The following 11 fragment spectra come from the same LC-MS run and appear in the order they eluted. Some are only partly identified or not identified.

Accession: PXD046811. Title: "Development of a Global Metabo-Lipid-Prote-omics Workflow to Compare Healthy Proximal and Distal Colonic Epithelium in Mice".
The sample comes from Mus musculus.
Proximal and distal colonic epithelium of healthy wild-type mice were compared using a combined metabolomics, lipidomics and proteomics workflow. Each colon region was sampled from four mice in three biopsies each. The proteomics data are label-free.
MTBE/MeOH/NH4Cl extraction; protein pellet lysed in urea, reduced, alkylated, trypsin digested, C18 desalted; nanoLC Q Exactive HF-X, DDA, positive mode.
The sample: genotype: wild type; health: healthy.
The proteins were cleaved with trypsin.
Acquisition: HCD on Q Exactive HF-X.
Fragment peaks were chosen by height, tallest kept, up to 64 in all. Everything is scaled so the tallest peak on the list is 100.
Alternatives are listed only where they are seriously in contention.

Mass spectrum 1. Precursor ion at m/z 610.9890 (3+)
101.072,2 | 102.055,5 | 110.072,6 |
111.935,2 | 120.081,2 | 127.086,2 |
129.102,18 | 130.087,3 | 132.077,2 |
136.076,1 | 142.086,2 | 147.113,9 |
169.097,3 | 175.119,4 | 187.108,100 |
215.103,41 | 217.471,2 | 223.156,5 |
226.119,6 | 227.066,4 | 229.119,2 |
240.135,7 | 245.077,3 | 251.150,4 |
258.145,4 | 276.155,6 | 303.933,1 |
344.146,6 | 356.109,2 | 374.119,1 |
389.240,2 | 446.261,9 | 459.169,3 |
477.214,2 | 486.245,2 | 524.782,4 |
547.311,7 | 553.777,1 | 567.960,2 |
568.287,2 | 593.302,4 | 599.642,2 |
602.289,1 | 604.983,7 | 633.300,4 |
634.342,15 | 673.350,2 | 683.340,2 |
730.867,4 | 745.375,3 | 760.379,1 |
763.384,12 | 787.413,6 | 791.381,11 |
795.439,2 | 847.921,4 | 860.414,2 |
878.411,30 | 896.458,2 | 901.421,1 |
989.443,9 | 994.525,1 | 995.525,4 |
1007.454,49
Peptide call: EKIDSEKLQNEQLEK (prob. 90%)
Modified residues: none
Calculated monoisotopic mass: 1829.9371 Da
Share of listed intensity explained: 17%
Bond coverage: 8 of 14
Protein: Nucleoprotein TPR (Tpr, F6ZDS4)
Ions assigned:
101.072  immonium Q
102.055  a1
129.102  y1-H2O
130.087  y1-NH3
147.113  y1
240.135  b2-H2O
258.145  b2
276.155  y2
389.240  y3
593.302  b10++
604.983  prec-H2O+++
673.350  y11++
730.867  y12++
760.379  y6
787.413  y13++

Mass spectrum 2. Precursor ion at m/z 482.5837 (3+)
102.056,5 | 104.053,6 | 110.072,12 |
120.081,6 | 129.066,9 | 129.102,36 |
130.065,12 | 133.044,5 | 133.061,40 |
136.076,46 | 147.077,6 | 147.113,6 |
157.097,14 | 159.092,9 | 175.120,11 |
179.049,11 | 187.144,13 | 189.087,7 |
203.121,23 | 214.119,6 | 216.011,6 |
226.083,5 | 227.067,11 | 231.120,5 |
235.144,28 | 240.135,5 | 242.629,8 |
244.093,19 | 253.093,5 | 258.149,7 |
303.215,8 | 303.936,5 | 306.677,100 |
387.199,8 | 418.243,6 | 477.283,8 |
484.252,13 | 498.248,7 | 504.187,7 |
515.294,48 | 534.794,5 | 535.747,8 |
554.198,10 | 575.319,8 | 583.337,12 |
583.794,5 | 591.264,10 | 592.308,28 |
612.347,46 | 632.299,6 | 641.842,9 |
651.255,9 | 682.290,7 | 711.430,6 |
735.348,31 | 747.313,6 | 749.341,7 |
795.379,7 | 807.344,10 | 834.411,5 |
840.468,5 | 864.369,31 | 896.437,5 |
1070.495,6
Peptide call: YVDDIEKGHTLR (prob. 99%)
Modified residues: none
Calculated monoisotopic mass: 1444.7310 Da
Share of listed intensity explained: 21%
Bond coverage: 8 of 11
Protein: KN motif and ankyrin repeat domain-containing protein 2 (Kank2, Q8BX02)
Ions assigned:
102.056  immonium E
110.072  immonium H
136.076  immonium Y
175.120  y1
235.144  a2
477.283  y8++
534.794  y9++
583.337  y5
583.794  y10-NH3++
592.308  y10++
641.842  y11++
711.430  y6
840.468  y7
Looks chimeric with: VGGVFHSTC[Carbamidomethyl] (2+), giving b2 157.097, y1 179.049, b3 214.119, y4 504.187, y5 651.255, y7 807.344, y8 864.369

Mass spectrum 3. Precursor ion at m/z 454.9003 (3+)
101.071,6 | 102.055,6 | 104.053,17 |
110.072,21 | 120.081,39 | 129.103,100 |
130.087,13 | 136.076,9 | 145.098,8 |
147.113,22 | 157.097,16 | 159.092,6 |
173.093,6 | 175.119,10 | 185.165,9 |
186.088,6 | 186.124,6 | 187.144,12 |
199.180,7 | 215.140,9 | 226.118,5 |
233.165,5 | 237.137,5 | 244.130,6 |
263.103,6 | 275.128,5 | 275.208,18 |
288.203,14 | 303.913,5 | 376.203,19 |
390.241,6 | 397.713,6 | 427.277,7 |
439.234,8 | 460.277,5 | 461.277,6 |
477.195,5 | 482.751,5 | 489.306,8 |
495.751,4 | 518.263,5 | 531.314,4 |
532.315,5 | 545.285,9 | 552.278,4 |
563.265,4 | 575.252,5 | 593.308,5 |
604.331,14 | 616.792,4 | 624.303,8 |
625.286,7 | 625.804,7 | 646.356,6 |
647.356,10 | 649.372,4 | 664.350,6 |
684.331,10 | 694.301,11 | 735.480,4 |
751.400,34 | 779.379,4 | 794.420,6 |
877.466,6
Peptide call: ANNVSPMTC[Carbamidomethyl]LKK (prob. 99%)
Modified residues: carbamidomethylation on C9
Calculated monoisotopic mass: 1361.6795 Da
Share of listed intensity explained: 31%
Bond coverage: 6 of 11
Protein: 1-phosphatidylinositol 4,5-bisphosphate phosphodiesterase (Plcb4, Q91UZ1)
Ions assigned:
104.053  immonium M
129.103  y1-H2O
130.087  y1-NH3
147.113  y1
186.088  b2
275.208  y2
439.234  y7++
482.751  y8++
649.372  y5
877.466  y7
Looks chimeric with: GVFDVDKK (2+), giving b2 157.097, y4 489.306, b5 518.263, y5 604.331, y6 751.400

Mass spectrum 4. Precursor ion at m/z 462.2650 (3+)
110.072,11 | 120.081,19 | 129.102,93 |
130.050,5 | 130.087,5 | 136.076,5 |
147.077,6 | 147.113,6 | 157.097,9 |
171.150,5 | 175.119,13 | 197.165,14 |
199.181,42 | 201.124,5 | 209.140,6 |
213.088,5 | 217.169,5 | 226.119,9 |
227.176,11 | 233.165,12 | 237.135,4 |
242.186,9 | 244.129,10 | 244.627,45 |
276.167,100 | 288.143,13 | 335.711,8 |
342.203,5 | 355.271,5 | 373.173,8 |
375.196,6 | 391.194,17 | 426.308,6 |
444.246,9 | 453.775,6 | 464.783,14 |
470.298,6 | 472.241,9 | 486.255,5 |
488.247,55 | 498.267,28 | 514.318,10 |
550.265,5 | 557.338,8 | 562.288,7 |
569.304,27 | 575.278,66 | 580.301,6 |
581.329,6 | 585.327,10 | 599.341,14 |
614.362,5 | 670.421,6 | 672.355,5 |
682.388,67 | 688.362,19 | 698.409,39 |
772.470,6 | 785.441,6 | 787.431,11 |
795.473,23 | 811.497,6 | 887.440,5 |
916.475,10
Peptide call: EEVVGVAQAINKK (prob. 90%)
Modified residues: none
Calculated monoisotopic mass: 1383.7722 Da
Share of listed intensity explained: 13%
Bond coverage: 4 of 12
Protein: cGMP-specific 3',5'-cyclic phosphodiesterase (Pde5a, Q8CG03)
Ions assigned:
129.102  y1-H2O
130.087  y1-NH3
147.113  y1
464.783  y9++
514.318  y10++
772.470  y7
Looks chimeric with: LIDKEVISPDTR (3+), giving y1 175.119, b2 227.176, y2 276.167, b3 342.203, y3 391.194, b4 470.298, y4 488.247, y5 575.278, b5 599.341, y6 688.362, b6 698.409, y7 787.431, b7 811.497, y8 916.475

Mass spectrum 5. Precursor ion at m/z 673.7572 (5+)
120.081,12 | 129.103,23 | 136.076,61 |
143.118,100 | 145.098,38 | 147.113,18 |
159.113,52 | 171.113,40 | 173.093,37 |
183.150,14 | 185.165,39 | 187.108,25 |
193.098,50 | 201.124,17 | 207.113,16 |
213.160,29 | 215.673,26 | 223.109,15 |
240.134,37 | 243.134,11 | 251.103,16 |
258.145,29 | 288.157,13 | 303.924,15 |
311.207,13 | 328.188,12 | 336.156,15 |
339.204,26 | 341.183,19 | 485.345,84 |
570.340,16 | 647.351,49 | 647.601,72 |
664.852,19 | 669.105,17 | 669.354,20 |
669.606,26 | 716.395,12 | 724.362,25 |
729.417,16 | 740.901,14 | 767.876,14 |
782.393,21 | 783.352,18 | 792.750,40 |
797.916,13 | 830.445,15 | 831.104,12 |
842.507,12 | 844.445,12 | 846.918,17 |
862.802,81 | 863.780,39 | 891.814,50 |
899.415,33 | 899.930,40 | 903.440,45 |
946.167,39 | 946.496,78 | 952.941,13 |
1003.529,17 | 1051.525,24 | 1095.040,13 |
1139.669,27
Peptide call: GISVTAYSPLGSPDRPSAKPEDPSLLEDPKIK (prob. 90%)
Modified residues: none
Calculated monoisotopic mass: 3363.7562 Da
Share of listed intensity explained: 47%
Bond coverage: 14 of 31
Protein: Aldose reductase-related protein 2 (Akr1b8, P45377)
Ions assigned:
129.103  y1-H2O
136.076  immonium Y
143.118  a2
147.113  y1
171.113  b2
240.134  b3-H2O
258.145  b3
288.157  SVT internal
336.156  TAY internal
339.204  b4-H2O
341.183  DPK internal
485.345  y4
570.340  y10++
729.417  y6
740.901  y13++
792.750  y22+++
830.445  y23+++
842.507  y7
862.802  y24+++
891.814  y25+++
946.167  y26+++
946.496  y26+++ isotope
1003.529  y28+++
1139.669  y10

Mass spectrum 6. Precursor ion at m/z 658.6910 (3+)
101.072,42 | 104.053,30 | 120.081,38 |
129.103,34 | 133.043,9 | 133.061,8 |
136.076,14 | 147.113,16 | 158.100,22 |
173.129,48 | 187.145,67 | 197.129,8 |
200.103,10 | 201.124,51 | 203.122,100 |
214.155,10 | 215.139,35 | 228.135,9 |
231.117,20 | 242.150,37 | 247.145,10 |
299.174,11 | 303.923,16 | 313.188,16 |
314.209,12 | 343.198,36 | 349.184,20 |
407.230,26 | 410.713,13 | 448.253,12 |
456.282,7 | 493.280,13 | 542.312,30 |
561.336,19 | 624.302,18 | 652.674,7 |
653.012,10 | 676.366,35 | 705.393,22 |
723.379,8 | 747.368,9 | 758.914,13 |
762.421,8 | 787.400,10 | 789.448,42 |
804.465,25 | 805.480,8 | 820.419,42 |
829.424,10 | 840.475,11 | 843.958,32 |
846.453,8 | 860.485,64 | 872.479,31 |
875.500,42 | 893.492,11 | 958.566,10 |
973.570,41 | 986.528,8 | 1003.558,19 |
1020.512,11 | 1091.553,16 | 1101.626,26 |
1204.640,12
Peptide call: MVGGIAQIIAAQEEM[Oxidation]LRK (prob. 90%)
Modified residues: oxidation on M15
Calculated monoisotopic mass: 1973.0438 Da
Share of listed intensity explained: 29%
Bond coverage: 6 of 17
Protein: Talin-1 (Tln1, P26039)
Ions assigned:
101.072  immonium Q
104.053  immonium M
129.103  y1-H2O
147.113  y1
203.122  a2
228.135  GGI internal
231.117  b2
242.150  GIA internal
299.174  GGIA internal
313.188  IAQ internal
653.012  prec-NH3+++
758.914  y13++
840.475  y16-CH4SO++
872.479  y16++
1020.512  y8
1091.553  y9
1204.640  y10
Looks chimeric with: TLQLALDLVSSR (2+), giving b2 215.139, b3 343.198, y3 349.184, y4 448.253, b4 456.282, y5 561.336, y6 676.366, y7 789.448, y8 860.485, y9 973.570, y10 1101.626

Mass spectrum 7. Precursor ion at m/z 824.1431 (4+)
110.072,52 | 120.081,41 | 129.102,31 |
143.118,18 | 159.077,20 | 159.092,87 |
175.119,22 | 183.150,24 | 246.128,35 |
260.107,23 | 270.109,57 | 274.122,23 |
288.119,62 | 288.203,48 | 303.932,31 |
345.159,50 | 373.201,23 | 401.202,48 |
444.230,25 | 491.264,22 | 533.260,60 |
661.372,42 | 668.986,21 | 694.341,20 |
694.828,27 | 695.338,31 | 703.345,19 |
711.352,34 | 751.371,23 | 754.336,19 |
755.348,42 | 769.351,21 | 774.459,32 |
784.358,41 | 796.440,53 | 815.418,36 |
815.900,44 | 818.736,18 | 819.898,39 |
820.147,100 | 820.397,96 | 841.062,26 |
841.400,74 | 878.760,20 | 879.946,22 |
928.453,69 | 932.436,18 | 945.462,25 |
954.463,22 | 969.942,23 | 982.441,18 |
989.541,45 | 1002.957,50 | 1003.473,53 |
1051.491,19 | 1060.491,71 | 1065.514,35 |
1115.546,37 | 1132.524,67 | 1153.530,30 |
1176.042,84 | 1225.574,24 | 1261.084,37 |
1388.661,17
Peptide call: ASEIVC[Carbamidomethyl]LAVSPLDTHGFEHTFEVYTEGER (prob. 90%)
Modified residues: carbamidomethylation on C6
Calculated monoisotopic mass: 3292.5347 Da
Share of listed intensity explained: 45%
Bond coverage: 12 of 28
Protein: Arf-GAP with Rho-GAP domain, ANK repeat and PH domain-containing protein 1 (Arap1, Q4LDD4)
Ions assigned:
110.072  immonium H
120.081  immonium F
159.077  b2
175.119  y1
270.109  b3-H2O
288.119  b3
345.159  C[Carbamidomethyl]LA internal
401.202  b4
444.230  VC[Carbamidomethyl]LA internal
754.336  y6
755.348  y19+++
784.358  y20+++
819.898  prec-NH3++++
820.147  prec-NH3++++ isotope
820.397  prec-NH3++++ 2nd isotope
841.062  y22+++
841.400  y22+++ isotope
878.760  y23+++
969.942  y16++
982.441  y8
1132.524  y19++
1176.042  y20++
1225.574  y21++
1261.084  y22++
1388.661  y24-H2O++

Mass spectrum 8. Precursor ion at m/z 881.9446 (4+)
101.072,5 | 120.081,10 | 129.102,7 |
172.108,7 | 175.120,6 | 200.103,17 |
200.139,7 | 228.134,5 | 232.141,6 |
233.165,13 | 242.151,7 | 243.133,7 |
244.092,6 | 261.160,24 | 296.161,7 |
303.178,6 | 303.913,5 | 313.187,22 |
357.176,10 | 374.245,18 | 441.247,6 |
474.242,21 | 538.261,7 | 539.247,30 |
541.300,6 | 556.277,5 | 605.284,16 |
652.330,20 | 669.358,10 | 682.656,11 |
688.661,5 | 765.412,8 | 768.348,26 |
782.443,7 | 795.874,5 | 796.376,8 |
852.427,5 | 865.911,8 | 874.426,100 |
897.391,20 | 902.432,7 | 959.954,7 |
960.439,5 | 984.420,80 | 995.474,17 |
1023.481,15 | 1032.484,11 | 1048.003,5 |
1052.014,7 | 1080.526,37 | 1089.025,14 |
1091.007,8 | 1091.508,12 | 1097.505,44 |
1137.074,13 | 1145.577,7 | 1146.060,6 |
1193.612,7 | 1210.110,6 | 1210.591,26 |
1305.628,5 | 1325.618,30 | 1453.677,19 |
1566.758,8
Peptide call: KIKVDEFVTGNLSFDQINQAFDLMHSGDSIR (prob. 60%) / other (prob. 40%)
Ions assigned:
101.072  immonium Q
120.081  immonium F
175.120  y1
795.874  y14++
796.376  y14++ isotope
852.427  y15++
902.432  y8
1091.007  y19++
1091.508  y19++ isotope
1566.758  b28-H2O++

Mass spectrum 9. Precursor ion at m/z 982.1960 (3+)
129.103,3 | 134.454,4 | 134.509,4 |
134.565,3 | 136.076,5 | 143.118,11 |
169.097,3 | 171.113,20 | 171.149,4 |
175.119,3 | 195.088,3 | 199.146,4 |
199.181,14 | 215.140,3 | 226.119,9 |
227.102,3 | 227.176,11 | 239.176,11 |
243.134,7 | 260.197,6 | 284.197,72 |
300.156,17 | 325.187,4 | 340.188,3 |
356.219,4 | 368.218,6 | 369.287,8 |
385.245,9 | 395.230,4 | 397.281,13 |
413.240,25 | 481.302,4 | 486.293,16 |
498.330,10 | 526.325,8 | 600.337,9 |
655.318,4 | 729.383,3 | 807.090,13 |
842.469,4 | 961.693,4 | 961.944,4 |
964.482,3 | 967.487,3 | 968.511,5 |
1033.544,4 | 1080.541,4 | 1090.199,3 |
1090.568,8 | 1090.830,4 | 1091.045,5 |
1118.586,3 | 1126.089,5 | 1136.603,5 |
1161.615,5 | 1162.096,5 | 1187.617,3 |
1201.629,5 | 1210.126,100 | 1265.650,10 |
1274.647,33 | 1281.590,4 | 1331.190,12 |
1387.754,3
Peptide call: GLLIEPAANSYLLAERDLYLENPEIK (prob. 99%)
Modified residues: none
Calculated monoisotopic mass: 2943.5593 Da
Share of listed intensity explained: 68%
Bond coverage: 13 of 25
Protein: Protein-glutamine gamma-glutamyltransferase 2 (Tgm2, P21981)
Ions assigned:
129.103  y1-H2O
136.076  immonium Y
143.118  a2
169.097  PA internal
171.113  b2
199.181  LL-CO internal
215.140  IE-CO internal
227.102  EP internal
227.176  LL internal
243.134  IE internal
260.197  y2
284.197  b3
340.188  IEP internal
356.219  LIE internal
369.287  a4
397.281  b4
486.293  y4
498.330  a5
526.325  b5
600.337  y5
729.383  y6
842.469  y7
1033.544  y17++
1090.568  y18++
1126.089  y19++
1161.615  y20++
1210.126  y21++
1265.650  y22-H2O++
1274.647  y22++
1331.190  y23++

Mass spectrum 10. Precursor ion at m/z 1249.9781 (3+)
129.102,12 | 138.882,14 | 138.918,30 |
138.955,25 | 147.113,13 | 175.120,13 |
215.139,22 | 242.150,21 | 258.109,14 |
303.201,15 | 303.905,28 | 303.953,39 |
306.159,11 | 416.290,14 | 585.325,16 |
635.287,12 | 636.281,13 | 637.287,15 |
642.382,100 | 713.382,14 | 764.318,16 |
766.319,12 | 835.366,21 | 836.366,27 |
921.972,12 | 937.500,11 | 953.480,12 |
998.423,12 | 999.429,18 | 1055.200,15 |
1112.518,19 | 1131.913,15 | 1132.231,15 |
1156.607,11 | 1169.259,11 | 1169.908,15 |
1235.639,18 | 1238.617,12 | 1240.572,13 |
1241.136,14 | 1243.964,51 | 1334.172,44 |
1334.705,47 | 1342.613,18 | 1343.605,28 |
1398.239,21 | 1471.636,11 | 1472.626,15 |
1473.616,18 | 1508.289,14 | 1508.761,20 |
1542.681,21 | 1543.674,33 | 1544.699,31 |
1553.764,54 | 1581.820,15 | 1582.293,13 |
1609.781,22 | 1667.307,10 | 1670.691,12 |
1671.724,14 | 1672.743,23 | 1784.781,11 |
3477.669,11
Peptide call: ELLTEFGYKGEETPVIVGSALC[Carbamidomethyl]ALEQRDPELGVK (prob. 90%)
Modified residues: carbamidomethylation on C22
Calculated monoisotopic mass: 3746.9077 Da
Share of listed intensity explained: 32%
Bond coverage: 10 of 33
Protein: Elongation factor Tu, mitochondrial (Tufm, Q8BFR5)
Ions assigned:
129.102  y1-H2O
147.113  y1
215.139  a2
303.201  y3
416.290  y4
642.382  y6
921.972  y17++
953.480  b8
1241.136  y23++
1243.964  prec-H2O+++
1334.172  y25++
1398.239  y26++
1508.289  y28++
1553.764  b28++
1581.820  y29++

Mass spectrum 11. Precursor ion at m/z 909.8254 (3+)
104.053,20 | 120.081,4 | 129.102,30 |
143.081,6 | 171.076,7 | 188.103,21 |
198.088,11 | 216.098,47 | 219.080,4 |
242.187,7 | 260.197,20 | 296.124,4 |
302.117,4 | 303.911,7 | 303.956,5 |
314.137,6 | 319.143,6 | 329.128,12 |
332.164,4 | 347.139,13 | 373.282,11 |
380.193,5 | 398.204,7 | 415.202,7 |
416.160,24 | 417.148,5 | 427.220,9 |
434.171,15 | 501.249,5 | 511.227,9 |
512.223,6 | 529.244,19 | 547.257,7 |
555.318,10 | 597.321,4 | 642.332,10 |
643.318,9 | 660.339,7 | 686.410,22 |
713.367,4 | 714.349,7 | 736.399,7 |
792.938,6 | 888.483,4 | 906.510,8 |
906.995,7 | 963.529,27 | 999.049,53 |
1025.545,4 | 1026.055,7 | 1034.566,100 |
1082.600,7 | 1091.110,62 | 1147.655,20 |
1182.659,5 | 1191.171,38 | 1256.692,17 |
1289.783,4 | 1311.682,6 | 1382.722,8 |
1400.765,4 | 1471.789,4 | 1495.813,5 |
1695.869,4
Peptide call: NTMSLLAANNLLAGLRGEAMPSELKL (prob. 99%)
Modified residues: none
Calculated monoisotopic mass: 2726.4459 Da
Share of listed intensity explained: 84%
Bond coverage: 15 of 25
Protein: Glyoxylate reductase/hydroxypyruvate reductase (Grhpr, Q91Z53)
Ions assigned:
104.053  immonium M
143.081  AA internal
188.103  a2
198.088  b2-H2O
216.098  b2
219.080  MS internal
242.187  y2-H2O
260.197  y2
296.124  PSE-H2O internal
314.137  PSE internal
319.143  a3
329.128  b3-H2O
332.164  MSL internal
347.139  b3
373.282  y3
416.160  b4-H2O
417.148  b4-NH3
427.220  PSEL internal
434.171  b4
529.244  b5-H2O
547.257  b5
555.318  PSELK internal
642.332  b6-H2O
643.318  b6-NH3
660.339  b6
686.410  y6
713.367  b7-H2O
714.349  b7-NH3
736.399  y14++
792.938  y15++
888.483  y8
906.510  y17++
963.529  y18++
999.049  y19++
1026.055  y20-NH3++
1034.566  y20++
1082.600  y21-NH3++
1091.110  y21++
1147.655  y22++
1182.659  y23-NH3++
1191.171  y23++
1256.692  y24++
1400.765  y13
1471.789  y14